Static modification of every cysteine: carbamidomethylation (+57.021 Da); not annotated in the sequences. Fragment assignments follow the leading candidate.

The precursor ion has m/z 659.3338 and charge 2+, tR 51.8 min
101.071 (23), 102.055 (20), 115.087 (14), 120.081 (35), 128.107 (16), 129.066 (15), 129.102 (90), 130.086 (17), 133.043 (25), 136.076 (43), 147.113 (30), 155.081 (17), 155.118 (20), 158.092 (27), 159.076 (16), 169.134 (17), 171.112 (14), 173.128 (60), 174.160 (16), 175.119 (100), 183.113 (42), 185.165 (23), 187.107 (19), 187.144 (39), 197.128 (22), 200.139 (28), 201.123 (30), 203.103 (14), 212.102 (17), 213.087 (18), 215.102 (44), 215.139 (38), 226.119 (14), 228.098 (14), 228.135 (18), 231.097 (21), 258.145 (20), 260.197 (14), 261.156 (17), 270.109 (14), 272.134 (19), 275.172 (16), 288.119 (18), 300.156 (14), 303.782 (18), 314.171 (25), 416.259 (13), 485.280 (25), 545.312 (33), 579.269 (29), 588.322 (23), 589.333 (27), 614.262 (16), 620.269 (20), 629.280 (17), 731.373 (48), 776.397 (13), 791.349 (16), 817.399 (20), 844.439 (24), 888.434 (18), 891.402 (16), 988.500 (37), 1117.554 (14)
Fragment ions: 102.055 is imm. E, 158.092 is y1-NH3+, 173.128 is a2+, 175.119 is y1+, 183.113 is b2-H2O+, 201.123 is b2+, 258.145 is internal GSI, 270.109 is internal TEG-H2O, 288.119 is internal TEG, 300.156 is internal IAD, 416.259 is y4+, 545.312 is y5+, 731.373 is y7+, 844.439 is y8+, 988.500 is y10+, 1117.554 is y11+
First choice: VTEGSIADEAGLR
Assignment confidence: near certain, 99%
Modifications: none; Elemental formula: C54H92N16O22; Theoretical neutral mass: 1316.6572 Da; Bond coverage: 7 of 12; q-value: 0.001; Protein match: Z band alternatively spliced PDZ-motif protein 67, isoform G (Zasp67, Q9VT49); Residues: 34-46

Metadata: Source organism: Drosophila melanogaster. Sample details: extract: affinity pull-down. The protease used was trypsin. Peptides were fragmented with HCD and the spectra were recorded on Q Exactive.